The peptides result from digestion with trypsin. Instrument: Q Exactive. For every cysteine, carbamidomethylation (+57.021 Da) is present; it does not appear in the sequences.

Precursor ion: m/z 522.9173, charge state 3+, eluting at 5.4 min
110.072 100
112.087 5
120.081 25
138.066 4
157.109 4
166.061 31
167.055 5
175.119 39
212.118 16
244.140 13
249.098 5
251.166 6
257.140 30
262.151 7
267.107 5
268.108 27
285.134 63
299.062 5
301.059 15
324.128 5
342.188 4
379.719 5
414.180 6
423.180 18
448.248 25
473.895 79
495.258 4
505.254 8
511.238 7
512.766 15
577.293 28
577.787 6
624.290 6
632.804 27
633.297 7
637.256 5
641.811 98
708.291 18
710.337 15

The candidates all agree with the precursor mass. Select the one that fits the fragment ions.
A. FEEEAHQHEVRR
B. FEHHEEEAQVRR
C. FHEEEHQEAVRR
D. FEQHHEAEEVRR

Best fit: C

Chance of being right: 0.99
Labelled peaks: {"H immonium": 110.07, "R-NH3 immonium": 112.09, "F immonium": 120.08, "y1-H2O": 157.11, "y1": 175.12, "internal-HE-H2O": 249.10, "y4++": 251.17, "a2": 257.14, "internal-HE": 267.11, "b2": 285.13, "y6++": 379.72, "b3": 414.18, "y7++": 448.25, "y11+++": 473.90, "y8++": 512.77, "y9++": 577.29, "y10-H2O++": 632.80, "y10-NH3++": 633.30, "y10++": 641.81, "y11++": 710.34}